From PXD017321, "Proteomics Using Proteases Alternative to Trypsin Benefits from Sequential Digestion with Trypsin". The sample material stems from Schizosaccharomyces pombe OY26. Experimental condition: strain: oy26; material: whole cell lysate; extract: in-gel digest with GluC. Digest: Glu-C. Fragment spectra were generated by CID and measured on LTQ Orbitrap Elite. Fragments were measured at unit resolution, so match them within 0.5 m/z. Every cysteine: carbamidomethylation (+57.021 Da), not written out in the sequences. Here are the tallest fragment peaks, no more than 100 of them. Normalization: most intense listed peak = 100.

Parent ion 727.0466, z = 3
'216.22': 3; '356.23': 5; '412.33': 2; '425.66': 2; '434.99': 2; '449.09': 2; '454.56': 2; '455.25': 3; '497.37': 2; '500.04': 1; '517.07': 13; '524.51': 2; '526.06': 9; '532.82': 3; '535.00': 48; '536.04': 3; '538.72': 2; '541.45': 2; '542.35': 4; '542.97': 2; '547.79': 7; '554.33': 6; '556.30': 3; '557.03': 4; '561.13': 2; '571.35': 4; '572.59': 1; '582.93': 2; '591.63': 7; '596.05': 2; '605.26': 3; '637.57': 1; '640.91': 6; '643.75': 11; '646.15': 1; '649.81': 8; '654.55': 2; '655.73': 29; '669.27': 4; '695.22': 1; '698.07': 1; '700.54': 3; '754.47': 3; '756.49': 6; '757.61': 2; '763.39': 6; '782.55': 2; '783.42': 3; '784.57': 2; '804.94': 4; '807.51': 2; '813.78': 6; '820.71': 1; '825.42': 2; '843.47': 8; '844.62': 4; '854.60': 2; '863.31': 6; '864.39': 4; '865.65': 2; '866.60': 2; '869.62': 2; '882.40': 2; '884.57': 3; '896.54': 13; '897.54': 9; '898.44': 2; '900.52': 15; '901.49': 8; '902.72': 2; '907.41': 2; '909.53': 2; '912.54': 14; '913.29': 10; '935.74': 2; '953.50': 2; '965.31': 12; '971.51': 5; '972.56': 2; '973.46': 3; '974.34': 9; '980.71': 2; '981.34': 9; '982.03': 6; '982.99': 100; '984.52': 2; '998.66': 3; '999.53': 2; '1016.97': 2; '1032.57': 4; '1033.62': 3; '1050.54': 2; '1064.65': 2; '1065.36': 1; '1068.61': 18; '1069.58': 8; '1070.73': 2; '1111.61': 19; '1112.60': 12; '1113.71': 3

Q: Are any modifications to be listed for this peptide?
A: Nope.

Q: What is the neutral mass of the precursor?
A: Evaluating 3 × (m/z − 1.00728) gives 2178.118 Da.

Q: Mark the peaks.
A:
m/z 356.23: y3+
m/z 455.25: y4+
m/z 554.33: y5+
m/z 756.49: y7+
m/z 843.47: y8+
m/z 900.52: y9+
m/z 971.51: y10+
m/z 1068.61: y11+
m/z 535.00: y11++
m/z 884.57: y17++
m/z 982.99: y19++
m/z 216.22: b2+
m/z 782.55: b7+
m/z 998.66: b9+
m/z 1111.61: b10+
m/z 912.54: b18++
m/z 981.34: b19++
m/z 526.06: y11-H2O++
m/z 655.73: y19+++ or y13++
m/z 757.61: y7+ M+1
m/z 844.62: y8+ M+1
m/z 901.49: y9+ M+1
m/z 972.56: y10+ M+1
m/z 1069.58: y11+ M+1
m/z 1112.60: b10+ M+1

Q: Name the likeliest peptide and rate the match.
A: SQPVEKISELPAGSTTVVHAE
Estimated confidence: very high
Also possible: none found

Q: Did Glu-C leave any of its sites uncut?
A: The sequence shows 2: after E5 and E9.

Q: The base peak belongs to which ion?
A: The signal at m/z 982.99 corresponds to y19++, namely the last 19 residues (PVEKISELPAGSTTVVHAE), charge 2+.